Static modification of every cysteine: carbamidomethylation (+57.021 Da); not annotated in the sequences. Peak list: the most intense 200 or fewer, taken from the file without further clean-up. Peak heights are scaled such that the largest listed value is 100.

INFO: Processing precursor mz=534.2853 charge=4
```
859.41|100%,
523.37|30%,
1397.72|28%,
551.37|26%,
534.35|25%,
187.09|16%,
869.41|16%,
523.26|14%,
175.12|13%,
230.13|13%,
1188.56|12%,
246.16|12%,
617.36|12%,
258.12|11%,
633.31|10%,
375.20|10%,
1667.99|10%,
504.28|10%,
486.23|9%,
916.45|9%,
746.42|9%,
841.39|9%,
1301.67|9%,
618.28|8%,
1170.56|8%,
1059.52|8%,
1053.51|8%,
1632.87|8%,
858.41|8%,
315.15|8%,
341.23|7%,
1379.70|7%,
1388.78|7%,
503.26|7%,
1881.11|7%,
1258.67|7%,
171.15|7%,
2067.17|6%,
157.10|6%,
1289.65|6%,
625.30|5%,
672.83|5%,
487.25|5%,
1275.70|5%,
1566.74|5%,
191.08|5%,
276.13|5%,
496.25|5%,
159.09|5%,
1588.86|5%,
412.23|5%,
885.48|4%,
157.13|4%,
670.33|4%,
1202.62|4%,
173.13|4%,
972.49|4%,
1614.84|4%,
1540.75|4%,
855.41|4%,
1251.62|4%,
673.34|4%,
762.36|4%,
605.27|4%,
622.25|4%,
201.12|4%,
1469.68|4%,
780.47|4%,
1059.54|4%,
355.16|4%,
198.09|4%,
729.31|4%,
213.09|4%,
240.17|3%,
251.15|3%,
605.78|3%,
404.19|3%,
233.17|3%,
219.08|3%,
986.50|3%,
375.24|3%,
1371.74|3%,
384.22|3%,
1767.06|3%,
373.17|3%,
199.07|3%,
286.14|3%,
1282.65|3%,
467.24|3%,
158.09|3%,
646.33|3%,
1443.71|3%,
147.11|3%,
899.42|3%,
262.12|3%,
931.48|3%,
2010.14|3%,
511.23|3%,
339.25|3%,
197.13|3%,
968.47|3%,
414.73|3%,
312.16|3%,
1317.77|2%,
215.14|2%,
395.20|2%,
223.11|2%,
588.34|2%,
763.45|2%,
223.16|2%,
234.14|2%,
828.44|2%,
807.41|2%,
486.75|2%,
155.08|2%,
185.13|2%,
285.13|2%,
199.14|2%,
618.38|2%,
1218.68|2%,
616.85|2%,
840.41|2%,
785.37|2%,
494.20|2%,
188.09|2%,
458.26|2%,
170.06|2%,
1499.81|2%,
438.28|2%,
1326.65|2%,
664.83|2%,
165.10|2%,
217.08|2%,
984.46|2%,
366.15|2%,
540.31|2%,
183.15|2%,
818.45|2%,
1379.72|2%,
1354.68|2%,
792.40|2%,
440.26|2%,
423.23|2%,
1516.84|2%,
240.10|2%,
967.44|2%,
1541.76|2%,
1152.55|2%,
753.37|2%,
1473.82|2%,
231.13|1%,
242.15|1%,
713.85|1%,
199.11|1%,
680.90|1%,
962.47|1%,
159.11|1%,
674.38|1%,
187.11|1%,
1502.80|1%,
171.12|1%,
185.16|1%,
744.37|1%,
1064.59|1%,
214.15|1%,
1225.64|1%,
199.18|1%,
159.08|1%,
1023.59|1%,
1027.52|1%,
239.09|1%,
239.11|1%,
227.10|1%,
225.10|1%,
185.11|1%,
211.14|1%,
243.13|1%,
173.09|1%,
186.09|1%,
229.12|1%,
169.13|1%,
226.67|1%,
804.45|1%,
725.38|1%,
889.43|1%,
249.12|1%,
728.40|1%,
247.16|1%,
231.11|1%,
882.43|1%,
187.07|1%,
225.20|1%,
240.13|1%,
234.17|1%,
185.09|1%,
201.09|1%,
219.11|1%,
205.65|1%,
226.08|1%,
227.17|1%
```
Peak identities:
- 175.12: y1 +R
- 246.16: y2 +A
- 375.20: y3 +E
- 503.26: y4 +Q
- 618.28: y5 +D
- 916.45: y8 +GLQ
- 1053.51: y9 +H
- 185.13: b2 +AL
- 341.23: b3 +R
- 171.12: b3++
- 438.28: b4 +P
- 551.37: b5 +L
- 763.45: b7 +PD
- 1218.68: b10 +K(carb)FH
- 1275.70: b11 +G
- 1388.78: b12 +L
- 1516.84: b13 +Q
- 158.09: y1-NH3
- 486.23: y4-NH3
- 729.31: y6-NH3
- 899.42: y8-NH3
- 1469.68: y12-NH3
- 1566.74: y13-NH3
- 840.41: y14-NH3++
- 746.42: b7-NH3
- 1064.59: b9-NH3
- 1258.67: b11-NH3
- 1499.81: b13-NH3
- 1614.84: b14-NH3
- 157.13: a2
- 523.37: a5
- 423.23: int(PLPD)
- 247.16: y2 13C
Proposed peptide: ALRPLPDK(carb)FHGLQDQEAR, 85%
Mods: carbamylation on K8
Chemical formula: C93H148N30O28
Theoretical neutral mass: 2133.1079 Da
Precursor mass error: +1.9 ppm
Share of listed intensity explained: 23%

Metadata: Species sampled: Enterobacter cloacae. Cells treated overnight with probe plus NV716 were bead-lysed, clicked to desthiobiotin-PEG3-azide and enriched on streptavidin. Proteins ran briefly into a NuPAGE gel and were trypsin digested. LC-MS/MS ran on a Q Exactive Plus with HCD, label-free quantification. Experimental condition: strain: ATCC 23355; material: cell lysate; extract: streptavidin enrichment of click-labelled proteins. The protein sample was treated with trypsin for digestion. Analysis was carried out on Q Exactive Plus. Processing: isotope clusters collapsed and converted to charge 1; other peaks left as measured.